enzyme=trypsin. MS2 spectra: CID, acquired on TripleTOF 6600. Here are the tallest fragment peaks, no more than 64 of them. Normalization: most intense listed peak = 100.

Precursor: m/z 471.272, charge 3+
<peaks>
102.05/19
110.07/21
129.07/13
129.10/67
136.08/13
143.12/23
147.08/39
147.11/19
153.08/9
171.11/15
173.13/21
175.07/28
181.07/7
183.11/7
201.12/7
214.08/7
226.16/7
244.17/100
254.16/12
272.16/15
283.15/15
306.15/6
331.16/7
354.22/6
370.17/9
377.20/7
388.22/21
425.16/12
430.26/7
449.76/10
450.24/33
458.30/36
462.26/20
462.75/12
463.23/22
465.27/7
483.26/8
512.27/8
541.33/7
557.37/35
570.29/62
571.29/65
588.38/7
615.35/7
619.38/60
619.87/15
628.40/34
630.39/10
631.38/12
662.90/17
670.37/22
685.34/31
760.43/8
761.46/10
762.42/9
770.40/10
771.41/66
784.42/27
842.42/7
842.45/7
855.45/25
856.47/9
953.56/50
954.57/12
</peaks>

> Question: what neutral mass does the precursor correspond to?
In daltons, 1410.794, from (m/z − 1.00728) × 3.

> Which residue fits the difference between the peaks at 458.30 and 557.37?
With a residue mass of 99.07, valine (V) matches the gap of 99.07.

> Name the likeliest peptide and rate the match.
SSGVKPEVAVTIPK
Confidence in the match: probable
Alternative assignments: none close

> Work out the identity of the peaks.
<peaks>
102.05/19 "E immonium"
110.07/21 "unknown"
129.07/13 "unknown"
129.10/67 "y1-H2O"
136.08/13 "unknown"
143.12/23 "int(VA-CO)"
147.08/39 "a2"
147.11/19 "y1"
153.08/9 "unknown"
171.11/15 "int(VA)"
173.13/21 "unknown"
175.07/28 "b2"
181.07/7 "unknown"
183.11/7 "unknown"
201.12/7 "unknown"
214.08/7 "b3-H2O"
226.16/7 "unknown"
244.17/100 "y2"
254.16/12 "unknown"
272.16/15 "int(AVT)"
283.15/15 "unknown"
306.15/6 "unknown"
331.16/7 "b4"
354.22/6 "unknown"
370.17/9 "unknown"
377.20/7 "unknown"
388.22/21 "unknown"
425.16/12 "unknown"
430.26/7 "unknown"
449.76/10 "unknown"
450.24/33 "unknown"
458.30/36 "y4"
462.26/20 "unknown"
462.75/12 "unknown"
463.23/22 "unknown"
465.27/7 "p-H2O+++"
483.26/8 "unknown"
512.27/8 "unknown"
541.33/7 "y10++"
557.37/35 "y5"
570.29/62 "unknown"
571.29/65 "unknown"
588.38/7 "unknown"
615.35/7 "unknown"
619.38/60 "y12++"
619.87/15 "unknown"
628.40/34 "y6"
630.39/10 "unknown"
631.38/12 "unknown"
662.90/17 "y13++"
670.37/22 "unknown"
685.34/31 "b7"
760.43/8 "unknown"
761.46/10 "unknown"
762.42/9 "unknown"
770.40/10 "unknown"
771.41/66 "unknown"
784.42/27 "b8"
842.42/7 "unknown"
842.45/7 "unknown"
855.45/25 "b9"
856.47/9 "unknown"
953.56/50 "y9"
954.57/12 "unknown"
</peaks>

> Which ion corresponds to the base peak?
At m/z 244.17 the ion is y2, which denotes the last 2 residues (PK), charge 1+.

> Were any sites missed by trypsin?
Missed cleavages: none.

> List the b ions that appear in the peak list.
b2, b4, b7, b8 and b9.

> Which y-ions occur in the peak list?
y1, y2, y4, y5, y6, y9, y10, y12 and y13.